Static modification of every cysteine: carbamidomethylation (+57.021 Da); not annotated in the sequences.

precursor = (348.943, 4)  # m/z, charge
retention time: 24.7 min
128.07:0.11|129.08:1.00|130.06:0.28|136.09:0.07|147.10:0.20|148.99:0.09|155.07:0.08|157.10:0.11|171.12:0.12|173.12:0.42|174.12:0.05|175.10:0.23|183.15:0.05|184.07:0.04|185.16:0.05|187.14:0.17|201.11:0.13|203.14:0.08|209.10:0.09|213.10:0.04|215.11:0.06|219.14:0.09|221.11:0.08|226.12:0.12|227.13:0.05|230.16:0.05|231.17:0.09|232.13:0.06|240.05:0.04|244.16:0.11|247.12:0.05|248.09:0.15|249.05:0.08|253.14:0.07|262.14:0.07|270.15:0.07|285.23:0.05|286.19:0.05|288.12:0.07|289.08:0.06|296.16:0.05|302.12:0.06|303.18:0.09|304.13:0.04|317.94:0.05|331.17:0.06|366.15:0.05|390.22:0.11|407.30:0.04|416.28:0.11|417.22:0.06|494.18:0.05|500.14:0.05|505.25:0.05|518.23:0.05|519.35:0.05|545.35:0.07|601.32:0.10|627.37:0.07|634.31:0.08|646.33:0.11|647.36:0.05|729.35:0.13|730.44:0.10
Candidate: GVTVDKM(ox)TELRK (confidence 85%); alternatively none of these (confidence 15%)
Modified residues: oxidation on M7; Theoretical neutral mass: 1391.7443 Da; Cleavages seen: 6 of 11; Precursor neutral mass: 1391.743 Da
Fragment matches:
128.07:0.11 = ?|129.08:1.00 = a2 or y1-H2O|130.06:0.28 = ?|136.09:0.07 = ?|147.10:0.20 = y1|148.99:0.09 = ?|155.07:0.08 = ?|157.10:0.11 = b2|171.12:0.12 = ?|173.12:0.42 = ?|174.12:0.05 = ?|175.10:0.23 = ?|183.15:0.05 = ?|184.07:0.04 = ?|185.16:0.05 = ?|187.14:0.17 = ?|201.11:0.13 = ?|203.14:0.08 = ?|209.10:0.09 = ?|213.10:0.04 = ?|215.11:0.06 = ?|219.14:0.09 = ?|221.11:0.08 = ?|226.12:0.12 = ?|227.13:0.05 = ?|230.16:0.05 = a3|231.17:0.09 = ?|232.13:0.06 = ?|240.05:0.04 = ?|244.16:0.11 = ?|247.12:0.05 = ?|248.09:0.15 = ?|249.05:0.08 = ?|253.14:0.07 = ?|262.14:0.07 = ?|270.15:0.07 = ?|285.23:0.05 = y2-H2O|286.19:0.05 = ?|288.12:0.07 = ?|289.08:0.06 = ?|296.16:0.05 = ?|302.12:0.06 = ?|303.18:0.09 = y2|304.13:0.04 = ?|317.94:0.05 = ?|331.17:0.06 = ?|366.15:0.05 = ?|390.22:0.11 = ?|407.30:0.04 = ?|416.28:0.11 = y3|417.22:0.06 = ?|494.18:0.05 = ?|500.14:0.05 = ?|505.25:0.05 = ?|518.23:0.05 = ?|519.35:0.05 = ?|545.35:0.07 = y4|601.32:0.10 = ?|627.37:0.07 = ?|634.31:0.08 = ?|646.33:0.11 = y5|647.36:0.05 = y5 isotope|729.35:0.13 = b7-H2O|730.44:0.10 = ?

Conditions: This sample is of Escherichia coli origin. Recorded for this sample: material: cells. Digestion protease: trypsin. Instrument for these spectra: Orbitrap Fusion Lumos. Fragment masses are of low resolution, good to about 0.5 m/z.